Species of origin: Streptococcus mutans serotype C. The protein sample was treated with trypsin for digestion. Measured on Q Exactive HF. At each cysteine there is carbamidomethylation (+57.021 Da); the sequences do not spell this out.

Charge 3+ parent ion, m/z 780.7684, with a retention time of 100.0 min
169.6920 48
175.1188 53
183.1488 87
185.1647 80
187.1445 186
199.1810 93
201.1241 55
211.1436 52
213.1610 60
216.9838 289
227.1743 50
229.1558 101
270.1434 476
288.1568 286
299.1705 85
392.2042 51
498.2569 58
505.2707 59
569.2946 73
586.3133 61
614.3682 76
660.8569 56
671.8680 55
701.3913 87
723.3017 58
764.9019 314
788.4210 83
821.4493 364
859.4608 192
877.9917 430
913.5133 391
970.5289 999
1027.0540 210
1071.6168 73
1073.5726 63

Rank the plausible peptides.
SSLINAILGEDRVIASPVAGTTR
Assignment confidence: 99%

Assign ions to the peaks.
970.53 -> y19^2, 270.14 -> b3-18, 877.99 -> y17^2, 913.51 -> y18^2, 821.45 -> y16^2, 764.90 -> y15^2, 288.16 -> b3, 1027.05 -> y20^2, 859.46 -> y9, 199.18 -> internal LI-28, 701.39 -> y7, 299.17 -> internal INA, 788.42 -> y8, 185.16 -> internal VI-28, 614.37 -> y12^2, 569.29 -> b6-17, 1071.62 -> y11, 586.31 -> b6, 213.16 -> internal VI, 505.27 -> y5, 498.26 -> b5-17, 671.87 -> y13^2, 201.12 -> internal SL, 175.12 -> y1, 227.17 -> internal LI

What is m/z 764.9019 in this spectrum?
The ion at m/z 764.9019 is y15^2, corresponding to the last 15 residues (GEDRVIASPVAGTTR), charge 2+.

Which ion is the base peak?
That peak, m/z 970.5289, is y19^2: the last 19 residues (NAILGEDRVIASPVAGTTR), charge 2+.